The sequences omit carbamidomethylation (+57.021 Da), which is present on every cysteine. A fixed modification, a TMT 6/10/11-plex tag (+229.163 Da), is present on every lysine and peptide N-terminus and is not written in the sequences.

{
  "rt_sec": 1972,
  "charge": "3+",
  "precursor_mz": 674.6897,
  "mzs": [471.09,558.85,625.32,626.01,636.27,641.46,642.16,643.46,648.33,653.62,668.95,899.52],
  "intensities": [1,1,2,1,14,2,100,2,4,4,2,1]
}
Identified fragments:
ion	m/z
b2-NH3	641.46
p-H3PO4^3	642.16
Candidate: KASLTHEQQQS(ph)AR
Match probability: 30%
Next best: KAS(ph)LTHEQQQSAR (confidence 20%); KASLT(ph)HEQQQSAR (confidence 10%); another sequence or form (confidence 40%)
Localization is not certain.
Precursor neutral mass: 2021.047 Da

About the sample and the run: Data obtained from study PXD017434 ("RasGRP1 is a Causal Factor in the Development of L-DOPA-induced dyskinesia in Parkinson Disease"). Origin (species): Mus musculus. Conditions of this sample: material: striatum; treatment: L-DOPA; extract: phosphopeptide enrichment (Fe-NTA). The digest was prepared with trypsin. These are CID spectra acquired on Orbitrap Fusion. Expect fragment mass errors of up to 0.5 m/z.